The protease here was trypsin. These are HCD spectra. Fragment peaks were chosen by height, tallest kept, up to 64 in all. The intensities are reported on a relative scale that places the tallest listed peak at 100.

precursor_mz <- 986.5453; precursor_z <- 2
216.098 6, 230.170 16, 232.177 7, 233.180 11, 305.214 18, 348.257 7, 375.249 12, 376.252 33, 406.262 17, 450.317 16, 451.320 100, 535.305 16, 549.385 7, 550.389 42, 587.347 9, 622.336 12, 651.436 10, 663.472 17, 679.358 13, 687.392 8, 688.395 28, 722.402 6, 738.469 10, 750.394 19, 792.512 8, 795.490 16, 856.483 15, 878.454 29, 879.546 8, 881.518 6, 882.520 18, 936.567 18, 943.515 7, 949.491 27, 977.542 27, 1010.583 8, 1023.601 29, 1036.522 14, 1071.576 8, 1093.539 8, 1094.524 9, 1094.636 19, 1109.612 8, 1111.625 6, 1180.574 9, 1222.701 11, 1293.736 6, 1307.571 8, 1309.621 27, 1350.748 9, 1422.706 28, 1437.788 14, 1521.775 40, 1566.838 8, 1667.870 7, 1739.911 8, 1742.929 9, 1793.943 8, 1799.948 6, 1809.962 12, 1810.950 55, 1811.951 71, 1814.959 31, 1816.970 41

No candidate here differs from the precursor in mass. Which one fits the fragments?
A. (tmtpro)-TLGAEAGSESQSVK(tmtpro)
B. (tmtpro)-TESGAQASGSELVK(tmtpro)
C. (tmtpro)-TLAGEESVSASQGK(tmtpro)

Final answer: B, (tmtpro)-TESGAQASGSELVK(tmtpro). b and y ions that find a matching peak: 6 for A, 26 for B and 5 for C.

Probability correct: 99%
Interpreted peaks:
m/z 216.098: SGA internal
m/z 305.214: tag ion
m/z 406.262: b1
m/z 451.320: y1
m/z 535.305: b2
m/z 550.389: y2
m/z 622.336: b3
m/z 663.472: y3
m/z 679.358: b4
m/z 722.402: a5
m/z 750.394: b5
m/z 792.512: y4
m/z 878.454: b6
m/z 879.546: y5
m/z 936.567: y6
m/z 949.491: b7
m/z 977.542: prec-H2O^2
m/z 1023.601: y7
m/z 1036.522: b8
m/z 1093.539: b9
m/z 1094.636: y8
m/z 1180.574: b10
m/z 1222.701: y9
m/z 1293.736: y10
m/z 1309.621: b11
m/z 1350.748: y11
m/z 1422.706: b12
m/z 1437.788: y12
m/z 1521.775: b13
m/z 1566.838: y13